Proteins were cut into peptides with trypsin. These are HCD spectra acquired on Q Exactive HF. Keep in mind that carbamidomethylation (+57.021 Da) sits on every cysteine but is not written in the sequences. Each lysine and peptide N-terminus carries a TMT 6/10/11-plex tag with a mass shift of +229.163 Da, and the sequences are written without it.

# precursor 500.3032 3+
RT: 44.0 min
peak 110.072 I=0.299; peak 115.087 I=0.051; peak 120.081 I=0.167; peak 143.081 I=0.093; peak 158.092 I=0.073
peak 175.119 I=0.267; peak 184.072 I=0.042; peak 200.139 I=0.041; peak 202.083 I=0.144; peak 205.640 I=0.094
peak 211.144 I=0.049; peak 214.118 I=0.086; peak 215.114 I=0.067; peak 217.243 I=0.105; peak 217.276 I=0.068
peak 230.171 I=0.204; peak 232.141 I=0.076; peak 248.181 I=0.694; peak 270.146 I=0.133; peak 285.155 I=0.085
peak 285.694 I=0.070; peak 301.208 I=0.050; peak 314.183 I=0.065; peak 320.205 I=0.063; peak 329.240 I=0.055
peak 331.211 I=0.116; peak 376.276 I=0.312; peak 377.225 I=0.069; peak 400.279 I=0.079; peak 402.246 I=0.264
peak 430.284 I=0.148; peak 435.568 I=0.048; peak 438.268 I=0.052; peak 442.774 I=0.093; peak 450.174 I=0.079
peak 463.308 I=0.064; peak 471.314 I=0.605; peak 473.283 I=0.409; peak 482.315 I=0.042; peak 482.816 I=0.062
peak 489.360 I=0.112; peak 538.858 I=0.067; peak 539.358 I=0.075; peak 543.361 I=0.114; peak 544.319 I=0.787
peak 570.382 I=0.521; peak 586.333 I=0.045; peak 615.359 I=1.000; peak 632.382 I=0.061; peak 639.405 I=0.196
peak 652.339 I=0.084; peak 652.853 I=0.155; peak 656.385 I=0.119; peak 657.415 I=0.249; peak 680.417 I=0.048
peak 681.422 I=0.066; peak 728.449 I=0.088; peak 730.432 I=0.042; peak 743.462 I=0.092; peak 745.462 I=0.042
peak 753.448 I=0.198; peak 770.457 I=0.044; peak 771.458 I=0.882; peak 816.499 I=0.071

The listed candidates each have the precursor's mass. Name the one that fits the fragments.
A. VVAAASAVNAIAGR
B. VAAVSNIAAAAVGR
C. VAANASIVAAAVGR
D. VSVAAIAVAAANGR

Option B, VAAVSNIAAAAVGR. Matched b and y ions: 6 for A, 14 for B, 10 for C and 4 for D.

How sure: high
Fragment ions: {"y7": 615.36, "b6": 771.46, "y6": 544.32, "b3": 471.31, "b4": 570.38, "y5": 473.28, "y1": 175.12, "y4": 402.25, "b5": 657.42, "tag ion": 230.17, "b6-H2O": 753.45, "b5-H2O": 639.41, "int SN": 202.08, "y3": 331.21, "int AA": 143.08, "a6": 743.46, "y8": 728.45, "int AAA": 214.12, "int AAAA": 285.16, "b2": 400.28, "y2": 232.14, "y1-NH3": 158.09, "y2-NH3": 215.11, "y3-NH3": 314.18, "b1": 329.24, "int AA-CO": 115.09, "int SN-H2O": 184.07}